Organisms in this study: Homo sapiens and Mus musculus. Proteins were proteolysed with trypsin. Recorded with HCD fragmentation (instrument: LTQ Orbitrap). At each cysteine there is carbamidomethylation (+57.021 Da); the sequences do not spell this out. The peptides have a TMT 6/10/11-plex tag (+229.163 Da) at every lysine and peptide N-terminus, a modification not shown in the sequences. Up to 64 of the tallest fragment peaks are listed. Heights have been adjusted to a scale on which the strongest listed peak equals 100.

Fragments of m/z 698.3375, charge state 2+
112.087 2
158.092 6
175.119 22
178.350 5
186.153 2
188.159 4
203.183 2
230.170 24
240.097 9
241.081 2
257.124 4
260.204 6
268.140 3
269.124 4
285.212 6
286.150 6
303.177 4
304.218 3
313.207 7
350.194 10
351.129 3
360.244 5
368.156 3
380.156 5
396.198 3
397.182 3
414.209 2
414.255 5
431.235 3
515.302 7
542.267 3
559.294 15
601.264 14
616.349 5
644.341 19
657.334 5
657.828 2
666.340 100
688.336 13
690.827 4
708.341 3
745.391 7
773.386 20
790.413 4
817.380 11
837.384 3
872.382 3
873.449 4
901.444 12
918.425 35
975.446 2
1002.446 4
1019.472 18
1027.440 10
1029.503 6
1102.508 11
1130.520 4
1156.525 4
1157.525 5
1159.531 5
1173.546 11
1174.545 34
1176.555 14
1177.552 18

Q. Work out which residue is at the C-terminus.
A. It is arginine (R).

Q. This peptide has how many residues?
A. Peptide length = 9 residues.

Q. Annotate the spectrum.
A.
- y1 +R, 175.12
- y2 +Q, 303.18
- y3 +Q, 431.24
- y4 +Q, 559.29
- y5 +E, 688.34
- y6 +E, 817.38
- y7 +T, 918.43
- y8 +T, 1019.47
- b4, 708.34
- b5 +E, 837.38
- y1-NH3, 158.09
- y2-NH3, 286.15
- y3-NH3, 414.21
- y4-NH3, 542.27
- y8-NH3, 1002.45
- b2-CH4SO, 414.26
- b3-CH4SO, 515.30
- b4-CH4SO, 644.34
- b5-CH4SO, 773.39
- b6-CH4SO, 901.44
- b7-CH4SO, 1029.50
- p-CH4SO++, 666.34
- R-NH3 immonium, 112.09
- whole tag, 230.17

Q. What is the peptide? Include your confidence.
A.
#1 M[+15.9949]TTEEQQQR, probability 99%

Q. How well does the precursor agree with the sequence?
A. The calculated m/z equals 698.3404; accordingly, the error equals -4.2 ppm.

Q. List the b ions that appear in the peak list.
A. b4 and b5.

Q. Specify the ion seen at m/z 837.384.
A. m/z 837.384 is due to b5, that is, the first 5 residues (MTTEE), charge 1+.

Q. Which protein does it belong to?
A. Interferon regulatory factor 2-binding protein 1 (IRF2BP1, Q8IU81, Homo sapiens), residues 395 to 403 (other genes whose proteins hold it: 1).